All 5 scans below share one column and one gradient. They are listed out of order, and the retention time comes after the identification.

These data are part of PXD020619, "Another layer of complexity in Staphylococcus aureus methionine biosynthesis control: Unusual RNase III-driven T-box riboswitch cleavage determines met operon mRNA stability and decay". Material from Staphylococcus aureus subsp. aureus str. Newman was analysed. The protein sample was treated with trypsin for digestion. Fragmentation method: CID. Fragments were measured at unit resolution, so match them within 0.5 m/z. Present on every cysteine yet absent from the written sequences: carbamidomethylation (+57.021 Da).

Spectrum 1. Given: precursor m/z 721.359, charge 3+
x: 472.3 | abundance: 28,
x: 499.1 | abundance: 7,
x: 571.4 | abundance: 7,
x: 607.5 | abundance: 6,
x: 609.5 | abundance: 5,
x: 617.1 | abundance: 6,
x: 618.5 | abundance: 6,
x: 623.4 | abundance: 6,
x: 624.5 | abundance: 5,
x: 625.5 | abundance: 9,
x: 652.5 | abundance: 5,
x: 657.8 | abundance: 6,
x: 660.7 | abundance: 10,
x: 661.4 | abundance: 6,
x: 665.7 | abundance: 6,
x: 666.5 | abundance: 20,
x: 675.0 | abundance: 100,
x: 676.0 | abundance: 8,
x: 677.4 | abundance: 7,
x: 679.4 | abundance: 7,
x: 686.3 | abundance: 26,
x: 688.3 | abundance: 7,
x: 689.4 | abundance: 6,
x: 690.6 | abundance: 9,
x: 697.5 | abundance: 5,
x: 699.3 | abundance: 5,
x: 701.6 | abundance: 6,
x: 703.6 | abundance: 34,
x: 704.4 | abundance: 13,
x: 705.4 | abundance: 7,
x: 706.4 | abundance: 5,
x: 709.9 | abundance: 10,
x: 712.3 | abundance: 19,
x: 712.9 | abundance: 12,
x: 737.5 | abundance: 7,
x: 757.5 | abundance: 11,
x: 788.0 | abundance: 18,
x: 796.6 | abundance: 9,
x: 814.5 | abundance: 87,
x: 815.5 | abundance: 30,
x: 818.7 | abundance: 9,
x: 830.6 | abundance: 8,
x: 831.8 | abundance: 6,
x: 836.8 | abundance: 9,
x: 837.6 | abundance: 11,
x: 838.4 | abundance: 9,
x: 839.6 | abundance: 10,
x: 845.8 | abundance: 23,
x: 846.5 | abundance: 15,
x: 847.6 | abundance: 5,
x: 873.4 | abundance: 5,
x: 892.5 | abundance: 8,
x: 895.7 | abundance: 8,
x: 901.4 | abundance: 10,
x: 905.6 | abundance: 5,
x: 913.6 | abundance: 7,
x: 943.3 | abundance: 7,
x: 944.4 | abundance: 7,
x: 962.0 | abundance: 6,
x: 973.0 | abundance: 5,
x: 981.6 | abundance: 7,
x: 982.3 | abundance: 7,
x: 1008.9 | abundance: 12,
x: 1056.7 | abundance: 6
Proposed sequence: KMNPEGMIFSNVGADVPVEK [0.99]
Interpreted peaks: 472.3 = y4, 571.4 = y5, 686.3 = y6, 757.5 = y7, 814.5 = y8, 913.6 = y9, 901.4 = b8, 625.5 = b11(2+), 675.0 = b12(2+), 703.6 = b13(2+), 796.6 = b15(2+), 845.8 = b16(2+), 815.5 = y8+i
RT: 92.9 min

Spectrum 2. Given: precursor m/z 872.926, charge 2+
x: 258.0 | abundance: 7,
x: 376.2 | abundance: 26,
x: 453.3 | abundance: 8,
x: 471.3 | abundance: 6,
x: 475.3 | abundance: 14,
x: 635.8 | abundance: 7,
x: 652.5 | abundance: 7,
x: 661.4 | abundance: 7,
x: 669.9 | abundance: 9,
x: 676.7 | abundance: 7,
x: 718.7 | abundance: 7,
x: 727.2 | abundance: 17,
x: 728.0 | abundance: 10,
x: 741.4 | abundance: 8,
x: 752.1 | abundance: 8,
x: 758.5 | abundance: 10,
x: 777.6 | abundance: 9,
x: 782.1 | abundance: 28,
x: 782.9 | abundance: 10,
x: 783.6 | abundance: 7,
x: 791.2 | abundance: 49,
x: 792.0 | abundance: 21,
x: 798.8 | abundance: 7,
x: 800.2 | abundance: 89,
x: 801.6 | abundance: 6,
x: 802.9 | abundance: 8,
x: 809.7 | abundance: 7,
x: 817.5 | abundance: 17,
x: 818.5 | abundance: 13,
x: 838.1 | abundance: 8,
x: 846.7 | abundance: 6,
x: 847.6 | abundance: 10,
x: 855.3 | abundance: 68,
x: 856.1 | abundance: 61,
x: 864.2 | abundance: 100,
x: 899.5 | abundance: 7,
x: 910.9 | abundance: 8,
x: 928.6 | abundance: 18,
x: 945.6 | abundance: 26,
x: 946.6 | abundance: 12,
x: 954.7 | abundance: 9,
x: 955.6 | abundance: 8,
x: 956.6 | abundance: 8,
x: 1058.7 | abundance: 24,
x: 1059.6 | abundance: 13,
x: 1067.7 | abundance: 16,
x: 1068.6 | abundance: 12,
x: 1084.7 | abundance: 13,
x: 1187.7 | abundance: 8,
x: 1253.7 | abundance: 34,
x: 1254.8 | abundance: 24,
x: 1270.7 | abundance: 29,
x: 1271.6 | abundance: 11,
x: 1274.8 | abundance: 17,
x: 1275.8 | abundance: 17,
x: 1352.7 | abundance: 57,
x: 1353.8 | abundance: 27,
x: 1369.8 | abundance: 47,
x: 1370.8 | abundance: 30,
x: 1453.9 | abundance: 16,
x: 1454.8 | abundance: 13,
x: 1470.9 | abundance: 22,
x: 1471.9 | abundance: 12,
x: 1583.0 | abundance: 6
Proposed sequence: QNLDSEIQRGEVTQQ [0.99]
Interpreted peaks: 376.2 = y3, 475.3 = y4, 661.4 = y6, 817.5 = y7, 945.6 = y8, 1058.7 = y9, 1187.7 = y10, 1274.8 = y11, 752.1 = y13(2+), 471.3 = b4, 928.6 = b8, 1084.7 = b9, 1270.7 = b11, 1369.8 = b12, 1470.9 = b13, 453.3 = b4-18, 1067.7 = b9-17, 1253.7 = b11-17, 1352.7 = b12-17, 800.2 = b14(2+) or y14-18(2+), 864.2 = precursor-18(2+), 946.6 = y8+i, 1059.6 = y9+i, 1068.6 = b9-17+i, 1254.8 = b11-17+i, 1271.6 = b11+i, 1275.8 = y11+i, 1353.8 = b12-17+i, 1370.8 = b12+i, 1471.9 = b13+i
RT: 59.2 min

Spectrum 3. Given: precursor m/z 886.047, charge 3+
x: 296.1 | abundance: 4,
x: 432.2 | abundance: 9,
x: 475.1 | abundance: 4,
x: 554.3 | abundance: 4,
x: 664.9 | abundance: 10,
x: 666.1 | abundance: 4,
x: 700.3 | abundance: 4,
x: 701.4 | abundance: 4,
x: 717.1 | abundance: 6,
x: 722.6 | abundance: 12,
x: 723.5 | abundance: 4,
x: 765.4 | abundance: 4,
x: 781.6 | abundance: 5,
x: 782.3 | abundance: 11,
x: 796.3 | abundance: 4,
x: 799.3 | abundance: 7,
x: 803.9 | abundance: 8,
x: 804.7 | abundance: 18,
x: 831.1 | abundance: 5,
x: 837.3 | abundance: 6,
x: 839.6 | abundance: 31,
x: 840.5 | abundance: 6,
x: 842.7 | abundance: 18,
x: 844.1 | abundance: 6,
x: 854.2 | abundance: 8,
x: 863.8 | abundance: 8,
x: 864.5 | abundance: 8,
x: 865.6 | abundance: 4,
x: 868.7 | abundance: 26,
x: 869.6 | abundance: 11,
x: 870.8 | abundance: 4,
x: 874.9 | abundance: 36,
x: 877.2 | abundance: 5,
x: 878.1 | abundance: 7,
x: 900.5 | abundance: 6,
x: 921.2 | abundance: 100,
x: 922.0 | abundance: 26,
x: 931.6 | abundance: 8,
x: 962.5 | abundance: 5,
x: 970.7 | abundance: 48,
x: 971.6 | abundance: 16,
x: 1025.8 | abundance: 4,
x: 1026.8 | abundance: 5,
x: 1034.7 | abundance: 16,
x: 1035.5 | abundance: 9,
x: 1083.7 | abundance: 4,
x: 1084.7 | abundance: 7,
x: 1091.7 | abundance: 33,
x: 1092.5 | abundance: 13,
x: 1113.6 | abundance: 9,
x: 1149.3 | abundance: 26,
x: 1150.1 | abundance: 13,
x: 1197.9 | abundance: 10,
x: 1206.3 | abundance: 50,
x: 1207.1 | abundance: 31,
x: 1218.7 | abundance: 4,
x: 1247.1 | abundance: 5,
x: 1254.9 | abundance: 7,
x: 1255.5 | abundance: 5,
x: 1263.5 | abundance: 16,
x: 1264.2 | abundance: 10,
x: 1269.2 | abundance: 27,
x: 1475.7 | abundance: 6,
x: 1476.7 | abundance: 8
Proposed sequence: MNNDNQVYAYDFEGERYDVGEK [0.99]
Interpreted peaks: 432.2 = y4, 722.6 = y12(2+), 803.9 = y13(2+), 839.6 = y14(2+), 921.2 = y15(2+), 970.7 = y16(2+), 1034.7 = y17(2+), 1091.7 = y18(2+), 1149.3 = y19(2+), 1206.3 = y20(2+), 804.7 = y20(3+), 1263.5 = y21(2+), 842.7 = y21(3+), 475.1 = b4, 1475.7 = b12, 1255.5 = b21(2+), 700.3 = b6-17, 799.3 = b7-17, 664.9 = y11(2+) or b11(2+)
RT: 87.5 min

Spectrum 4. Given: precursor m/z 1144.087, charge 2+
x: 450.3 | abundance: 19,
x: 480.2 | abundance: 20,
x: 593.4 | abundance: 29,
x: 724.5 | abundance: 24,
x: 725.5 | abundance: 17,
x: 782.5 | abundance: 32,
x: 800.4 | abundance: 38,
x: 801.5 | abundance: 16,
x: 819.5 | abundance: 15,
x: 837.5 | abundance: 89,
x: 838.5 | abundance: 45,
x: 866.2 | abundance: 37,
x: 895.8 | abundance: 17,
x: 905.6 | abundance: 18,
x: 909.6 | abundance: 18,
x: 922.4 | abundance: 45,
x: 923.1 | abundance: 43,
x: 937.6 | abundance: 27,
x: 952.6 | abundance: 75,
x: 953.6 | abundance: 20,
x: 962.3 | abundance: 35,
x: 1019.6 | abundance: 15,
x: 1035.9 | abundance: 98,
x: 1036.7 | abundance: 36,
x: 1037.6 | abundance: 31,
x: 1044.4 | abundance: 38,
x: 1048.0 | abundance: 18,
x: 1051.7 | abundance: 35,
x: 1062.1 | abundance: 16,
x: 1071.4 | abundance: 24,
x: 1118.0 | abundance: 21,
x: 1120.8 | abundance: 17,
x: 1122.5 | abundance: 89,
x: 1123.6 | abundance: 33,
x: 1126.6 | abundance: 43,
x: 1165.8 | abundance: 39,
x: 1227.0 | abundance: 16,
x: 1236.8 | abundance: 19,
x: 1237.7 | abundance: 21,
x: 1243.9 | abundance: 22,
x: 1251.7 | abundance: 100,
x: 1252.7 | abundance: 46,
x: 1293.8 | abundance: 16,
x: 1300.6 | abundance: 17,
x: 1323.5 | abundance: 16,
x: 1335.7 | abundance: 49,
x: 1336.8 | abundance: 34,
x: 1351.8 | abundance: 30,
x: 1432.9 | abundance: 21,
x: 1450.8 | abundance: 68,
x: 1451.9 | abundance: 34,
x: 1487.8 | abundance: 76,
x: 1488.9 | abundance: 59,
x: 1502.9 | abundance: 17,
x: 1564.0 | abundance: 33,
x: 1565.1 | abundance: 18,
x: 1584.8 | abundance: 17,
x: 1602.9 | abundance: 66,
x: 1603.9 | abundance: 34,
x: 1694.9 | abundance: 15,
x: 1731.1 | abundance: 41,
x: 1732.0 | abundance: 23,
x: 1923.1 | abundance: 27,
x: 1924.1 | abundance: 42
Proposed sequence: TVQDIKDHVEAVDIMLDAFK [0.99]
Interpreted peaks: 480.2 = y4, 593.4 = y5, 724.5 = y6, 837.5 = y7, 952.6 = y8, 1051.7 = y9, 1122.5 = y10, 1251.7 = y11, 1487.8 = y13, 1602.9 = y14, 1731.1 = y15, 866.2 = y15(2+), 1044.4 = y18(2+), 800.4 = b7, 937.6 = b8, 1165.8 = b10, 1236.8 = b11, 1335.7 = b12, 1450.8 = b13, 1564.0 = b14, 1694.9 = b15, 1923.1 = b17, 962.3 = b17(2+), 1071.4 = b19(2+), 819.5 = y7-18, 1584.8 = y14-18, 1019.6 = b9-17, 1432.9 = b13-18, 909.6 = a8, 782.5 = b7-18 or b14(2+), 801.5 = b7+i, 838.5 = y7+i, 953.6 = y8+i, 1123.6 = y10+i, 1252.7 = y11+i, 1336.8 = b12+i, 1451.9 = b13+i, 1488.9 = y13+i, 1565.1 = b14+i, 1603.9 = y14+i, 1732.0 = y15+i
RT: 133.7 min

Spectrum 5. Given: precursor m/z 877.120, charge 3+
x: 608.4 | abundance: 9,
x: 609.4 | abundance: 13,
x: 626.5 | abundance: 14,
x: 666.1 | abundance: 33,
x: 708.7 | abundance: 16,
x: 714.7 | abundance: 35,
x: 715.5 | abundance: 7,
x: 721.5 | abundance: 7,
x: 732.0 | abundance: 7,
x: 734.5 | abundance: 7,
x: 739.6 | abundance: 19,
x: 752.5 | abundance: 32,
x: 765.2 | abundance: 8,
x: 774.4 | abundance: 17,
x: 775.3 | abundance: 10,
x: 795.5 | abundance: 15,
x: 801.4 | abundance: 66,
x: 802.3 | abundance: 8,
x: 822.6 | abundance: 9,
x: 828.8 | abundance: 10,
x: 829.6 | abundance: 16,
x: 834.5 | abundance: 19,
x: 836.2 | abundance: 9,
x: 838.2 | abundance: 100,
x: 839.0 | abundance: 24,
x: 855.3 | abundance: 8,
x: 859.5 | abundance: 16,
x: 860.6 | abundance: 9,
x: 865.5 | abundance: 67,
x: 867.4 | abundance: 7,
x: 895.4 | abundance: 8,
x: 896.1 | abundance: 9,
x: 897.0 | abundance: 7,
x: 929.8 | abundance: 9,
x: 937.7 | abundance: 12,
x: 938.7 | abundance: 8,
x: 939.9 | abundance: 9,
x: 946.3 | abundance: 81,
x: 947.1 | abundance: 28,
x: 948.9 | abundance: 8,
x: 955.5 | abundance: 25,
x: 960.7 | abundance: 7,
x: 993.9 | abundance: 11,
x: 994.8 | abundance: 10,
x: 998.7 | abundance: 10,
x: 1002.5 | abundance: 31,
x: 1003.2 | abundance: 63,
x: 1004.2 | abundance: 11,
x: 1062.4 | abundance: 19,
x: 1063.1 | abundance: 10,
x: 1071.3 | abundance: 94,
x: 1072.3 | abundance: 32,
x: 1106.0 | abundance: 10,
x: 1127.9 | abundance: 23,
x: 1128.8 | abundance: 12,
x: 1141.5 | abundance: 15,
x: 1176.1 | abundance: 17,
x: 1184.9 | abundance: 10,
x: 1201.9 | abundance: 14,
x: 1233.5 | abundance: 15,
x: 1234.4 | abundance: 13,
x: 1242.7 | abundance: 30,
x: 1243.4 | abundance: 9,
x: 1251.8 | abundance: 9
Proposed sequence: EVFIHLTDKSETIRPELSNASDK [0.99]
Interpreted peaks: 734.5 = y7, 960.7 = y9, 666.1 = y12(2+), 838.2 = y15(2+), 895.4 = y16(2+), 946.3 = y17(2+), 1002.5 = y18(2+), 1071.3 = y19(2+), 714.7 = y19(3+), 1127.9 = y20(2+), 801.4 = y21(3+), 626.5 = b5, 739.6 = b6, 955.5 = b8, 948.9 = b16(2+), 1106.0 = b19(2+), 1184.9 = b21(2+)
RT: 78.9 min